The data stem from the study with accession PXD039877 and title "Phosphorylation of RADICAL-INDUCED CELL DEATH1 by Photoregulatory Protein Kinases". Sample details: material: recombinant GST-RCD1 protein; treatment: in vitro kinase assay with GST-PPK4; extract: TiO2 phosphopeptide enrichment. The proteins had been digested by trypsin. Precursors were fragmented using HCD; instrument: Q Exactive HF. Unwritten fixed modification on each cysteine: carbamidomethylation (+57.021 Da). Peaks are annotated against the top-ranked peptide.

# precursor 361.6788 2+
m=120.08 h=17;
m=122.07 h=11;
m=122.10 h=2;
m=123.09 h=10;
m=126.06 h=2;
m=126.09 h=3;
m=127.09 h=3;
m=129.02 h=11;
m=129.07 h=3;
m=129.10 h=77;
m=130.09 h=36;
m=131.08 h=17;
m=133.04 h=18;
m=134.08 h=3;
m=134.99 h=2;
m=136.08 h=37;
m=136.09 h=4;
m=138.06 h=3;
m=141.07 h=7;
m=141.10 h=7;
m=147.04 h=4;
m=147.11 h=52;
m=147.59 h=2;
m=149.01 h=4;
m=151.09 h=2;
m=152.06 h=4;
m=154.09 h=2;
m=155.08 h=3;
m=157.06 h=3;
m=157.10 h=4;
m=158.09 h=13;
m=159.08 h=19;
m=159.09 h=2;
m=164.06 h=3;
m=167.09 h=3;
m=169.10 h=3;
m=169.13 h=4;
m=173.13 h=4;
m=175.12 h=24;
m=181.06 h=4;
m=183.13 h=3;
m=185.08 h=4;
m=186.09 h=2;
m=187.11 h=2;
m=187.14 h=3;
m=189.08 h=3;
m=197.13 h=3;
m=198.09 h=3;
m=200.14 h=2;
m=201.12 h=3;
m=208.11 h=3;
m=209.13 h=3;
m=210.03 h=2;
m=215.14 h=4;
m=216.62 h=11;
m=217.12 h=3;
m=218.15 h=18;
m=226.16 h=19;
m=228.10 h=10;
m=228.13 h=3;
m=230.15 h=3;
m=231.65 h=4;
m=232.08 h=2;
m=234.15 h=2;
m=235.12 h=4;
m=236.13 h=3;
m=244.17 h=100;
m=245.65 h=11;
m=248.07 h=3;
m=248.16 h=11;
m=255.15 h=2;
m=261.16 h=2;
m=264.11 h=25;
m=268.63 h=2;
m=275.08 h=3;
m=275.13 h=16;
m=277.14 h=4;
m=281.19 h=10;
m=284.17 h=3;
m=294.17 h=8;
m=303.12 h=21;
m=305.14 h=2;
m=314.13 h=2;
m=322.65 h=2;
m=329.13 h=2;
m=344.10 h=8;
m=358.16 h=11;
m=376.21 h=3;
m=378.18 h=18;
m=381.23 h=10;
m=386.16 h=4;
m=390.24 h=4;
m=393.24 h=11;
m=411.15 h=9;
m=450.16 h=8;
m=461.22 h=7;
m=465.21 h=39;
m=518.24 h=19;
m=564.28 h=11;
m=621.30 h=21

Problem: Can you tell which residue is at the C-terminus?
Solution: K = lysine.

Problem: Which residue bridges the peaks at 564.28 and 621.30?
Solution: Gap 57.02: glycine (G), residue mass 57.02.

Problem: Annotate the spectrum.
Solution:
- y1-H2O, 129.10
- y1-NH3, 130.09
- a2, 131.08
- Imm-C(cam), 133.04
- b2-H2O, 141.07
- y1, 147.11
- b2, 159.08
- y2-H2O, 200.14
- y2-NH3, 201.12
- y2, 218.15
- a3, 230.15
- y3, 378.18
- y4, 465.21
- y5, 564.28
- y6, 621.30

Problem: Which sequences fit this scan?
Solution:
#1 TGVSCAK: 99%

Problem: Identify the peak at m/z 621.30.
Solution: The ion y6 gives the peak at m/z 621.30; it corresponds to the last 6 residues (GVSCAK), charge 1+.